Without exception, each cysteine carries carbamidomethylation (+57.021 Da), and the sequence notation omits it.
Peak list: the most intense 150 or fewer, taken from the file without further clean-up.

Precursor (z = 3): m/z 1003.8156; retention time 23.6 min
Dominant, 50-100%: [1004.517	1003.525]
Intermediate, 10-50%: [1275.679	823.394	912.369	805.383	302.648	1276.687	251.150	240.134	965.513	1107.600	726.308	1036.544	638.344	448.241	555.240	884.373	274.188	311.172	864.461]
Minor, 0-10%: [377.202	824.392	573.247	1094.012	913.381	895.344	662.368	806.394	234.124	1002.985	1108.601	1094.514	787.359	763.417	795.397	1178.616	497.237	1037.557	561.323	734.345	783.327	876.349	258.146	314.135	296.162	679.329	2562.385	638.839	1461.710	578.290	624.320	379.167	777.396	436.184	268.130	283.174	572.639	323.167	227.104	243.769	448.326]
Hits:
#1 LHPESTSAPPTSNGGDGEPAAATTTTIATEK (high, 90%)
Calculated monoisotopic mass: 3008.4211 Da
Precursor error: +1.3 ppm
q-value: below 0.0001
Taxon: Echinococcus multilocularis
Matched peaks:
  227.104 internal PE
  240.134 internal PAA
  251.150 b(2)
  258.146 y(2)-H2O
  296.162 internal PPT
  311.172 internal PAAA
  314.135 internal PES
  377.202 y(3)
  448.241 y(4)
  497.237 internal PPTSN
  561.323 y(5)
  573.247 internal PESTSA
  638.344 y(13)++
  662.368 y(6)
  734.345 b(7)-H2O
  763.417 y(7)
  795.397 a(8)
  805.383 b(8)-H2O
  806.394 b(8)-H2O isotope
  823.394 b(8)
  824.392 b(8) isotope
  864.461 y(8)
  965.513 y(9)
  1036.544 y(10)
  1094.012 y(23)++
  1094.514 y(23)++ isotope
  1107.600 y(11)
  1108.601 y(11) isotope
  1178.616 y(12)
  1275.679 y(13)
  1276.687 y(13) isotope

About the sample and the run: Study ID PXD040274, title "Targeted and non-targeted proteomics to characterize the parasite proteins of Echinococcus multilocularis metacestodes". Organism: Echinococcus multilocularis. Recorded for this sample: material: metacestode vesicle tissue; method: nanoLC C18, Q Exactive, data-dependent label-free. The proteins had been digested by trypsin. Fragmentation was done with HCD.